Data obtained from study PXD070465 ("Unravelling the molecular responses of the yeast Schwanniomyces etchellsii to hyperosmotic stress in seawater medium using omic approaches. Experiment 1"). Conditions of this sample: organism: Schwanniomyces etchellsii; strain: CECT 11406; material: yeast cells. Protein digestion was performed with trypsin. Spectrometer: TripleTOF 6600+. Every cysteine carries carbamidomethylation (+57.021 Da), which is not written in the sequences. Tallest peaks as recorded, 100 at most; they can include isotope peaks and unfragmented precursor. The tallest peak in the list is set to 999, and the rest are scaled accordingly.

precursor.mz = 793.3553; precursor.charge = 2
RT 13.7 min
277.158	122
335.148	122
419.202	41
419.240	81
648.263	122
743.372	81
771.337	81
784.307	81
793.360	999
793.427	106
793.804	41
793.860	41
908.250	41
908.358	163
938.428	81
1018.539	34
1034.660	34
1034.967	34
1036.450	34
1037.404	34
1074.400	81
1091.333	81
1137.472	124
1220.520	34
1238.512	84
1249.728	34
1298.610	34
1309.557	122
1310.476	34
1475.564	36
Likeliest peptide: YLATTQMEPTDCR
P(correct): 0.99
Modified residues: only the fixed ones; Chemical formula: C65H104N18O24S2; Matched intensity: 28%; Bonds covered: 6 of 12; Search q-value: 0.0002; Neutral mass: 1584.696 Da; Stretches of unproven order: Y1-L2, T5-Q6, M7-E8, P9-D11, C12-R13
Fragment matches: 335.148 y2, 908.358 y7, 1137.472 y9, 1238.512 y10, 1309.557 y11, 277.158 b2, 938.428 b8, 1220.520 y10-H2O